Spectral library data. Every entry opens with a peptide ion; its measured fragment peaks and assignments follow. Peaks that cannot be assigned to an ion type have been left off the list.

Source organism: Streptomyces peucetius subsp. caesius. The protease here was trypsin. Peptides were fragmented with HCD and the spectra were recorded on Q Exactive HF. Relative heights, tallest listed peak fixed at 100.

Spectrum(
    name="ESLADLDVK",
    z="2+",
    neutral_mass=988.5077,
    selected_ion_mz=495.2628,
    masses=np.array([72.081, 84.045, 84.081, 86.097, 88.040, 102.055, 129.102, 130.087, 147.113, 157.133, 159.077, 173.128, 183.112, 185.128, 187.071, 189.087, 199.072, 201.123, 217.081, 228.170, 229.118, 246.181, 300.156, 312.155, 344.145, 361.209, 415.181, 474.293, 589.320, 660.357, 773.441]),
    heights=np.array([26, 8, 10, 100, 2, 9, 16, 7, 17, 7, 3, 8, 3, 5, 3, 5, 9, 10, 5, 3, 4, 25, 5, 12, 10, 6, 7, 10, 19, 24, 4]),
    assignment=["imm. V", "imm. E-H2O", "imm. K-NH3", "imm. L/I", "imm. D", "a1", "y1-H2O", "y1-NH3", "y1", "internal LA-CO", "internal AD-CO", "internal SL-CO", "internal SL-H2O", "internal LA", "internal AD", "a2", "b2-H2O", "internal SL", "b2", "y2-H2O", "internal DL", "y2", "internal LAD", "b3-H2O", "internal DLD", "y3", "internal ADLD", "y4", "y5", "y6", "y7"]
)
Match confidence: 99%

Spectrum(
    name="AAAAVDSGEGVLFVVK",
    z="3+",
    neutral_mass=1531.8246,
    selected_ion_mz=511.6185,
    masses=np.array([115.087, 120.081, 129.102, 130.087, 143.082, 147.113, 214.119, 242.151, 244.093, 246.181, 257.161, 270.181, 285.156, 345.249, 360.228, 384.222, 417.252, 492.321, 605.403, 761.488]),
    heights=np.array([44, 100, 62, 17, 47, 22, 38, 11, 9, 26, 12, 15, 25, 21, 20, 10, 10, 28, 45, 32]),
    assignment=["a2", "imm. F", "y1-H2O", "y1-NH3", "b2", "y1", "b3", "internal AAV", "internal GEG", "y2", "a4", "internal GVL", "b4", "y3", "internal VLF", "b5", "internal GVLF", "y4", "y5", "y7"]
)
Match confidence: 99%

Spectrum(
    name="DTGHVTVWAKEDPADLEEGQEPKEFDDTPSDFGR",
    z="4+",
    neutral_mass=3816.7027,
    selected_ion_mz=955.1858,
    masses=np.array([284.124, 294.155, 355.198, 373.173, 379.209, 383.167, 411.162, 482.235, 483.255, 510.233, 593.268, 611.277, 612.804, 661.309, 670.321, 678.320, 692.337, 710.346, 755.847, 779.368, 811.877, 812.373, 868.420, 894.394, 896.423, 912.909, 949.458, 950.916, 967.466, 977.428, 1009.426, 1041.948, 1098.484, 1103.497, 1136.524, 1154.526, 1156.010, 1156.494, 1231.025, 1240.056, 1285.530, 1297.555, 1339.620, 1510.685]),
    heights=np.array([32, 12, 10, 16, 100, 39, 97, 34, 43, 74, 20, 31, 27, 14, 54, 66, 42, 39, 44, 96, 11, 13, 16, 47, 36, 20, 10, 11, 52, 14, 25, 13, 24, 16, 10, 10, 18, 59, 10, 66, 35, 12, 22, 64]),
    assignment=["internal DPA", "internal GHV", "internal EPK", "internal KED", "y3", "a4", "b4", "a5", "internal QEPK", "b5", "b6-H2O", "b6", "b11++", "b12-H2O++", "b12++", "y6", "b7-H2O", "b7", "y13++", "y7", "b15++", "b15++ 13C", "b16++", "y8", "b8", "y16++", "b9-H2O", "p-NH3++++", "b9", "y17++", "y9", "y18++", "y19++", "y29+++", "y30+++", "b21++", "y20++", "y10", "y22-H2O++", "y22++", "y11", "y23++", "b12", "y13"]
)
Match confidence: 99%

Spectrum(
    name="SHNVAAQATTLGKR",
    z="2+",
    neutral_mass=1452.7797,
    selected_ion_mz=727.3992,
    masses=np.array([110.072, 175.119, 197.103, 207.089, 225.098, 252.110, 321.130, 339.141, 410.215, 438.208, 509.249, 580.281, 675.409, 746.446, 874.503, 945.549, 999.561, 1016.584, 1115.654, 1229.696]),
    heights=np.array([21, 20, 10, 6, 100, 5, 6, 49, 8, 22, 10, 9, 9, 15, 18, 28, 5, 69, 29, 46]),
    assignment=["imm. H", "y1", "a2", "b2-H2O", "b2", "internal HN", "b3-H2O", "b3", "a4", "b4", "b5", "b6", "y6", "y7", "y8", "y9", "y10-NH3", "y10", "y11", "y12"]
)
Match confidence: 99%

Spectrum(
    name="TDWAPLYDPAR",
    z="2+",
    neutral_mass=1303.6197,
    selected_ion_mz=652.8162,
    masses=np.array([136.076, 159.092, 169.096, 175.119, 183.149, 189.088, 211.145, 217.082, 258.126, 326.181, 343.209, 403.158, 416.222, 458.233, 474.199, 489.234, 621.305, 734.384, 831.434, 902.468, 1088.553]),
    heights=np.array([15, 100, 5, 26, 15, 5, 10, 10, 4, 5, 78, 17, 7, 4, 11, 5, 10, 5, 81, 15, 4]),
    assignment=["imm. Y", "imm. W", "internal AP", "y1", "internal PL-CO", "a2", "internal PL", "b2", "internal WA", "y3-NH3", "y3", "b3", "y7++", "y4", "b4", "internal PLYD", "y5", "y6", "y7", "y8", "y9"]
)
Match confidence: 99%